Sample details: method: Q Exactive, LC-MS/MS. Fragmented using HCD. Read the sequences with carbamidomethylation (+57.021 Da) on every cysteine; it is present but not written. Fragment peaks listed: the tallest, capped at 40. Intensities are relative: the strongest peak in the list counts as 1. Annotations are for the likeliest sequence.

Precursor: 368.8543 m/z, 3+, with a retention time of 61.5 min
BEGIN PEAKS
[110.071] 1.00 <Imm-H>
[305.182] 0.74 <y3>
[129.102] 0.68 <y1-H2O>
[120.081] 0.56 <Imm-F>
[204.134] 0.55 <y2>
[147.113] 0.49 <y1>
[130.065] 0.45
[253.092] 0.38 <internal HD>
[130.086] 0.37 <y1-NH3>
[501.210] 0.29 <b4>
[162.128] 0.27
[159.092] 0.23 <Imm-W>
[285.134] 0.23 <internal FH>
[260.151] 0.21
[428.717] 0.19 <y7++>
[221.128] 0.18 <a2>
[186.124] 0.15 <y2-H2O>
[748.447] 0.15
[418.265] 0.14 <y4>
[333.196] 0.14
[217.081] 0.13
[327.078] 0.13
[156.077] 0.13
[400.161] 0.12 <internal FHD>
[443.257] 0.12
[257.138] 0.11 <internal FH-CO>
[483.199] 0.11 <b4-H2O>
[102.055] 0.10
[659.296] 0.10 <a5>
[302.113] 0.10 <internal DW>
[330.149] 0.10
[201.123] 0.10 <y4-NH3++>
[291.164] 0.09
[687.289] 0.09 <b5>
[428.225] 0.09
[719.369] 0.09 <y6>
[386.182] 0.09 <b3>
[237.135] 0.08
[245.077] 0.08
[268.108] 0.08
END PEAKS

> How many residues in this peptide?
Residue count: 9.

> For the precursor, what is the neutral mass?
Take the m/z, subtract 1.00728, multiply what remains by 3, and you get 1103.541 Da.

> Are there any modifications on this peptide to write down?
Nope.

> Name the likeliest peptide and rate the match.
* TFHDWITGK | 0.99

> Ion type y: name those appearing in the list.
y1, y2, y3, y4, y6 and y7.

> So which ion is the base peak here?
Peak m/z 110.071 -> Imm-H: the immonium ion of histidine.

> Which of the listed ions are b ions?
b3, b4 and b5.

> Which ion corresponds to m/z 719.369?
Peak at m/z 719.369, assigned y6: the last 6 residues (DWITGK), charge 1+.